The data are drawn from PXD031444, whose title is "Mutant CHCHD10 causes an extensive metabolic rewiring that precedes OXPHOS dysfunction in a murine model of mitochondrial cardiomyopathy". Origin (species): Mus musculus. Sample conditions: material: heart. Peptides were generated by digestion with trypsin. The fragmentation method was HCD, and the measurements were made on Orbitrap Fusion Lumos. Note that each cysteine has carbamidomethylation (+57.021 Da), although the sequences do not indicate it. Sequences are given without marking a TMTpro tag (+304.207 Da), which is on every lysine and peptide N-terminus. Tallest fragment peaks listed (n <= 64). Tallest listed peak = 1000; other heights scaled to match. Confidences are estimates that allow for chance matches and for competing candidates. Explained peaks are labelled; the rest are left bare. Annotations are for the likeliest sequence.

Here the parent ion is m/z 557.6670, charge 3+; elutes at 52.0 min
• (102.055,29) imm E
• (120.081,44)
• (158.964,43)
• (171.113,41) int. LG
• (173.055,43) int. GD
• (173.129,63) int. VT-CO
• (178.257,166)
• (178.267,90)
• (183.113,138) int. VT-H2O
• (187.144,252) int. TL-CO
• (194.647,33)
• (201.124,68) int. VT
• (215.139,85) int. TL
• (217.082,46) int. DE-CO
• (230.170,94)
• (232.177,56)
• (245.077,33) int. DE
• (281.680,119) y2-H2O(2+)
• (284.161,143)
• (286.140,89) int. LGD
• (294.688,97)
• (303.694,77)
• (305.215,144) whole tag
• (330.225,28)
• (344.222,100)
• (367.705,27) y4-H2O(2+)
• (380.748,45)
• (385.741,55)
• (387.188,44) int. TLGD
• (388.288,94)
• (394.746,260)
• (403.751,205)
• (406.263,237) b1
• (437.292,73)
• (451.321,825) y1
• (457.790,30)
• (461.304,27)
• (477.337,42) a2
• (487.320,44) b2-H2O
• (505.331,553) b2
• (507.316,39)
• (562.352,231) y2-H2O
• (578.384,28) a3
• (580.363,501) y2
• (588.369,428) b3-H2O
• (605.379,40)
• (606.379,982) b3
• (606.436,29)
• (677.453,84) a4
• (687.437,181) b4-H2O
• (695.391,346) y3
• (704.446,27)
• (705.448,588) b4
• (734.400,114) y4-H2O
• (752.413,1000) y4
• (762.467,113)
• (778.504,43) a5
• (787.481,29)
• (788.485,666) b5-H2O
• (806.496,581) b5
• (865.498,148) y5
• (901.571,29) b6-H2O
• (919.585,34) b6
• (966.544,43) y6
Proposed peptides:
1. TVTVTLGDEK (0.99)
Modifications: only the fixed ones
Elemental formula: C61[13C]14H129N13[15N]4O24
Error: +2.6 ppm
Bond coverage: 9 of 9
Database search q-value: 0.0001
Source protein: Ryanodine receptor 2 (Ryr2, E9Q401)
Position in protein: 1464-1473
Protein's organism: Mus musculus